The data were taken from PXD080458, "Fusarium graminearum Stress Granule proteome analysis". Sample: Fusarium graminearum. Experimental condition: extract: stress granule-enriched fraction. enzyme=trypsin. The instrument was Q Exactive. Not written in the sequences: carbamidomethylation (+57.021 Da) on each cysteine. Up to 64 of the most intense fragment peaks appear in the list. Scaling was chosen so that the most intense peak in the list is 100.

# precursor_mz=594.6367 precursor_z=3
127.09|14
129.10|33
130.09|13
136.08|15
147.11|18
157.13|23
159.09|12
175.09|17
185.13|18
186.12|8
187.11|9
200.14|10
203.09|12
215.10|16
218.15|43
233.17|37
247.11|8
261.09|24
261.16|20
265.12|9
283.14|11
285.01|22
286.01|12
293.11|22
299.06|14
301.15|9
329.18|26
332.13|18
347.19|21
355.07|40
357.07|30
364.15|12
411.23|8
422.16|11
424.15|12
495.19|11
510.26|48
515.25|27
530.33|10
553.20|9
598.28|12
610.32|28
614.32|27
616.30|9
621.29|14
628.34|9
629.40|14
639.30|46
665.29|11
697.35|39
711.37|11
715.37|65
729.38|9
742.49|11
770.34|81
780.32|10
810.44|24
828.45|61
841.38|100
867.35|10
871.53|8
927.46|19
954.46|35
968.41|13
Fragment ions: y1-H2O = 129.10, y1-NH3 = 130.09, immonium Y = 136.08, y1 = 147.11, int. LA-CO = 157.13, int. AM-CO = 175.09, int. LA = 185.13, int. GK = 186.12, a2 = 187.11, y2-H2O = 200.14, int. AM = 203.09, b2 = 215.10, y2 = 218.15, int. ME = 261.09, int. EY-CO = 265.12, int. EY = 293.11, int. DGK = 301.15, y3-H2O = 329.18, int. AME = 332.13, y3 = 347.19, int. YEA = 364.15, int. EYE = 422.16, int. MEY = 424.15, int. AMEY = 495.19, y4 = 510.26, b5 = 515.25, int. MEYE = 553.20, b6 = 614.32, y5-H2O = 621.29, y5 = 639.30, b7-H2O = 697.35, b7 = 715.37, y6 = 770.34, b8-H2O = 810.44, b8 = 828.45, y7 = 841.38, y8 = 954.46
ID: VDGKDVTILAMEYEAK
How sure: 0.99
Close rivals: none found
Modified residues: none
Error: -1.9 ppm
Share of listed intensity explained: 71%
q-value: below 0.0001
Residues the ladder does not order: V1-D2, G3-D5
Another precursor seems to contribute: TSEELVEIIR (2+), giving y4 = 530.33, y5 = 629.40, y6 = 742.49, y7 = 871.53